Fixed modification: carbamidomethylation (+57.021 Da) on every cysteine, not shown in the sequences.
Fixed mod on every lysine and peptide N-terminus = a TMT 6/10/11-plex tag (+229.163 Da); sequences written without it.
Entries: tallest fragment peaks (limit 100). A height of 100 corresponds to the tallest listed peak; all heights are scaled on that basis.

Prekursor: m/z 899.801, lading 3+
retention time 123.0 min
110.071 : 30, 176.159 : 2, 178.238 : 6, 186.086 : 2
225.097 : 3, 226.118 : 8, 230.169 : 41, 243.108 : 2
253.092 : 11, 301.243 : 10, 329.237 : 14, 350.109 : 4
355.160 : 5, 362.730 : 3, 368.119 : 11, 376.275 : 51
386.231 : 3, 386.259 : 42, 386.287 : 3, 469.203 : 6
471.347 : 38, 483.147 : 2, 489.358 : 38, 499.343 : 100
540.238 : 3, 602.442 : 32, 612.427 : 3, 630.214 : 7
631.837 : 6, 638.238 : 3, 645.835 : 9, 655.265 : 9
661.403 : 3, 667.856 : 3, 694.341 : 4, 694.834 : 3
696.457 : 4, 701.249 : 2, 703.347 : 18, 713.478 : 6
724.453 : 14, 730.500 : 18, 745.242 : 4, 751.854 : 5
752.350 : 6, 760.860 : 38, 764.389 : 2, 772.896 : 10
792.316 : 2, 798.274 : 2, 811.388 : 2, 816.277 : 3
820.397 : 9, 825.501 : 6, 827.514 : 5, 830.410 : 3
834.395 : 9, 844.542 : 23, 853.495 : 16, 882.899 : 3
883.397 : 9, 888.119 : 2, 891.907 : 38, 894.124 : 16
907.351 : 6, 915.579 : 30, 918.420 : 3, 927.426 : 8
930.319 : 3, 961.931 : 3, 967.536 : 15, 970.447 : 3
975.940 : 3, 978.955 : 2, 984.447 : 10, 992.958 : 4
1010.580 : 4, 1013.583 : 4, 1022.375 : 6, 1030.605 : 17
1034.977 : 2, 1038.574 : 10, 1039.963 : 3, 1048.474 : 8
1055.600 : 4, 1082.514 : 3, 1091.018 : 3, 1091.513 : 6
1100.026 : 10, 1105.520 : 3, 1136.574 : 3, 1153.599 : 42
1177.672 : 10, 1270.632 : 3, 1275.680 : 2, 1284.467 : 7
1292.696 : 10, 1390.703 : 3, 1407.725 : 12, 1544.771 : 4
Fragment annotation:
y1 +K: 376.275
y2 +L: 489.358
y3 +L: 602.442
y4 +Q: 730.500
y5 +N: 844.542
y6 +A: 915.579
y7 +D: 1030.605
y8 +F: 1177.672
y9 +D: 1292.696
y10 +D: 1407.725
y11++ +H: 772.896
y12++ +D: 830.410
y17++: 1100.026
b1 +V: 329.237
b2 +G: 386.259
b3 +I: 499.343
b5 +PQ: 724.453
b6 +E: 853.495
b7 +N: 967.536
b8 +A: 1038.574
b9 +D: 1153.599
b10++ +H: 645.835
b11++ +D: 703.347
b12++ +D: 760.860
b13++ +F: 834.395
b14++ +D: 891.907
b15++ +A: 927.426
b16++ +N: 984.447
b17++ +Q: 1048.474
y4-NH3: 713.478
y5-NH3: 827.514
y7-NH3: 1013.583
y9-NH3: 1275.680
y10-NH3: 1390.703
y11-NH3++: 764.389
y15-NH3++: 978.955
y17-H2O++: 1091.018
y17-NH3++: 1091.513
b9-NH3: 1136.574
b11-H2O++: 694.341
b11-NH3++: 694.834
b12-H2O++: 751.854
b12-NH3++: 752.350
b14-H2O++: 882.899
b14-NH3++: 883.397
b15-H2O++: 918.420
b16-NH3++: 975.940
b17-NH3++: 1039.963
a1: 301.243
a3: 471.347
a5: 696.457
a6: 825.501
a8: 1010.580
prec-NH3+++: 894.124
NA internal: 186.086
DH-CO internal: 225.097
PQ internal: 226.118
NQ internal: 243.108
DH internal: 253.092
PQE internal: 355.160
DHD internal: 368.119
PQEN internal: 469.203
DHDD internal: 483.147
PQENA internal: 540.238
PQENAD internal: 655.265
imm. H: 110.071
cleaved tag: 230.169
Candidate sequences:
* VGIPQENADHDDFDANQLLK | 99%
PTMs: only the fixed ones
Intensity explained: 88%
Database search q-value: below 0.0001
Organism: Felis catus

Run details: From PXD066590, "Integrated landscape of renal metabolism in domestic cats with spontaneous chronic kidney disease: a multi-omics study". The sample was prepared from Felis catus. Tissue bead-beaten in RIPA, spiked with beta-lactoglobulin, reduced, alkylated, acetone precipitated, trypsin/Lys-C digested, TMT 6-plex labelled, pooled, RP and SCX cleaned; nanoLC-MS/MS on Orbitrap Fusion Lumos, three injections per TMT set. Sample conditions: material: kidney cortex. The peptides result from digestion with trypsin. Instrument = Orbitrap Fusion Lumos.